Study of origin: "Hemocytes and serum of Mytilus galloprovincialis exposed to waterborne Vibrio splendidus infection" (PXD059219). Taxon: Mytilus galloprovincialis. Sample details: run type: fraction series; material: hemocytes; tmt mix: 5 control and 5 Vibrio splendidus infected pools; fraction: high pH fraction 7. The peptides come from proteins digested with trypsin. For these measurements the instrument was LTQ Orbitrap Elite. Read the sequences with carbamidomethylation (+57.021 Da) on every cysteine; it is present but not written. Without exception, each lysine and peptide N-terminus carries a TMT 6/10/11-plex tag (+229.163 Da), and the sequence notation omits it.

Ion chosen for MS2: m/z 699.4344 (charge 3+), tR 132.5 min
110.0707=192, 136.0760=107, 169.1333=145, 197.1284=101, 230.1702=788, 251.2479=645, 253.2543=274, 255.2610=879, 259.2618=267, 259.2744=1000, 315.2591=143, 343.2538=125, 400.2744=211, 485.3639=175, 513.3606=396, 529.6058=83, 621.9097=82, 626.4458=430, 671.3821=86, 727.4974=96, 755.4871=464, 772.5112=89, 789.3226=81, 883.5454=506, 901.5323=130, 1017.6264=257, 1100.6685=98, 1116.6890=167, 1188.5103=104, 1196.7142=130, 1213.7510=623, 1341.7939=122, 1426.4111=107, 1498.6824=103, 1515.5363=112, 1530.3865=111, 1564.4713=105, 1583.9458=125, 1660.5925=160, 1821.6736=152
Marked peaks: 1017.6264 y7 | 1116.6890 y8 | 1213.7510 y9 | 1341.7939 y10 | 1583.9458 y12 | 343.2538 b1 | 400.2744 b2 | 513.3606 b3 | 626.4458 b4 | 755.4871 b5 | 883.5454 b6 | 901.5323 y6-17 | 1196.7142 y9-17 | 315.2591 a1 | 485.3639 a3 | 727.4974 a5 | 169.1333 int(PV-28) | 197.1284 int(PV) | 230.1702 tag ion
Putative peptide: LGLLEQPVVIESGKR (0.99)
Modifications: only the fixed ones | Formula: C89[13C]8H168N22[15N]2O26 | Monoisotopic mass: 2095.2771 Da | Precursor error: +2.0 ppm | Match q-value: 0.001 | Protein: Protein DEK (MGAL_10B037649, A0A8B6DCF7)